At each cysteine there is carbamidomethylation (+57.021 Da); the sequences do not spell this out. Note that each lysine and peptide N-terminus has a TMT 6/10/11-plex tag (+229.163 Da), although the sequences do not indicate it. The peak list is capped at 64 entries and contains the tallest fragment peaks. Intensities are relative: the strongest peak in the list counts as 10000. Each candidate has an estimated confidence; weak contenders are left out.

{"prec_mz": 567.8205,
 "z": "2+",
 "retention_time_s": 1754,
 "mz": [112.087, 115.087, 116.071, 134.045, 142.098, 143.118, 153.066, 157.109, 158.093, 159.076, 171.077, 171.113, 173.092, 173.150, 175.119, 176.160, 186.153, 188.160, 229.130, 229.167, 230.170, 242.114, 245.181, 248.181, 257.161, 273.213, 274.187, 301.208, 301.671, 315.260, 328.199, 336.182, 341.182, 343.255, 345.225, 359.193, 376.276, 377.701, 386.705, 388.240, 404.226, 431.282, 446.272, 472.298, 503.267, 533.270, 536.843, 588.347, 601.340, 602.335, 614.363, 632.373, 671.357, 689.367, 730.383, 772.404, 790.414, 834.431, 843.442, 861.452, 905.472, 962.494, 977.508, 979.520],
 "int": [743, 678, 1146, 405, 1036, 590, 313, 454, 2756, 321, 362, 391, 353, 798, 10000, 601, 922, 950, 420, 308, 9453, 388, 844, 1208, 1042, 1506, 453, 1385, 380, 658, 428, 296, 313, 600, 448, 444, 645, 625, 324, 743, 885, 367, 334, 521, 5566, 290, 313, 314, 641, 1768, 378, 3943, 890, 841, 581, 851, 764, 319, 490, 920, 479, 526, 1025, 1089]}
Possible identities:
- ASDVSTAVR - 99%
Modified residues: only the fixed ones
Elemental formula: C44[13C]4H84N13[15N]O17
Theoretical neutral mass: 1133.6243 Da
Protein match: Small ribosomal subunit protein uS5c (rps5, Q4G352)
Taxon: Emiliania huxleyi
Assignments: 175.119 -> y1, 274.187 -> y2, 345.225 -> y3, 446.272 -> y4, 632.373 -> y6, 834.431 -> y8, 301.208 -> b1, 388.240 -> b2, 503.267 -> b3, 602.335 -> b4, 689.367 -> b5, 790.414 -> b6, 861.452 -> b7, 157.109 -> y1-H2O, 158.093 -> y1-NH3, 257.161 -> y2-NH3, 328.199 -> y3-NH3, 614.363 -> y6-H2O, 671.357 -> b5-H2O, 772.404 -> b6-H2O, 843.442 -> b7-H2O, 273.213 -> a1, 143.118 -> internal AV-CO, 171.113 -> internal AV, 173.092 -> internal TA, 359.193 -> internal VSTA, 112.087 -> imm. R-NH3, 230.170 -> tag ion

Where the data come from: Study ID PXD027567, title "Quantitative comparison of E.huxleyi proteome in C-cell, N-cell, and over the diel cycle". The sample derives from Emiliania huxleyi. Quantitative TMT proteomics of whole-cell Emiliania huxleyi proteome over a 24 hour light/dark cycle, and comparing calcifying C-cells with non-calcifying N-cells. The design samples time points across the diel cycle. Enzyme: trypsin. Tandem mass spectra were obtained on Q Exactive HF by means of HCD fragmentation.